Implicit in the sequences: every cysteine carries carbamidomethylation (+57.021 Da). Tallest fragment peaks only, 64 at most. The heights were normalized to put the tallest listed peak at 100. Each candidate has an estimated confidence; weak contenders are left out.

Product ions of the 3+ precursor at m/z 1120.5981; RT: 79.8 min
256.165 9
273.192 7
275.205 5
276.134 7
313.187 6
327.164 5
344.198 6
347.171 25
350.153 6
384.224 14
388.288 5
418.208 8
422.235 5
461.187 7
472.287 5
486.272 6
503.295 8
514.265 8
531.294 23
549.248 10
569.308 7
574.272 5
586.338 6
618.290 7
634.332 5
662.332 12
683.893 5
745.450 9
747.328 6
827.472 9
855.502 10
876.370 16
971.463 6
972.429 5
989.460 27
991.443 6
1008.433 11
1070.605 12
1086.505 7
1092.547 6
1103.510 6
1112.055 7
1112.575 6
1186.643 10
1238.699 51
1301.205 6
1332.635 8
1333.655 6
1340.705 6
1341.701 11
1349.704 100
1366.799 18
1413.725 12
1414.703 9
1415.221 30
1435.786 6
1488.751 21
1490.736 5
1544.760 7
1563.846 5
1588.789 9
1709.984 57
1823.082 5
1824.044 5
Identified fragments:
275.205	y2
388.288	y3
745.450	y6
1070.605	y9
1238.699	y11
1366.799	y12
683.893	y12^2
1709.984	y15
855.502	y15^2
1823.082	y16
1186.643	y20^2
1301.205	y22^2
1349.704	y23^2
1415.221	y24^2
1488.751	y25^2
256.165	b3
384.224	b4
531.294	b5
662.332	b6
1340.705	y23-H2O^2
514.265	b5-NH3
971.463	b9-NH3
1413.725	b25-NH3^2
503.295	a5
276.134	QF internal
313.187	IAQ internal
327.164	PTQ internal
344.198	PFV internal
347.171	AQF internal
618.290	PTQYQ internal
747.328	PTQYQE internal
Suggested sequence: AIAQFMPTQYQEEIPFVKPAPIDEVEIKK (probable, 90%)
Elemental formula: C156H243N35O45S
Theoretical neutral mass: 3358.7523 Da
Error: +6.0 ppm
Cleavages seen: 14 of 28
Protein: serine--tRNA ligase (100114394, A0A7M7G4X7)
Protein positions: 456-484
Residues the ladder does not order: A1-A3, T8-Q9, Y10-E13, P15-V17, P19-A20, P21-D23, E24-E26

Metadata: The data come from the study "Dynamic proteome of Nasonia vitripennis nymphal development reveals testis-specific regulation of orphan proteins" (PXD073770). Species of origin: Nasonia vitripennis. The enzyme used for digestion was trypsin. Measured on Q Exactive HF.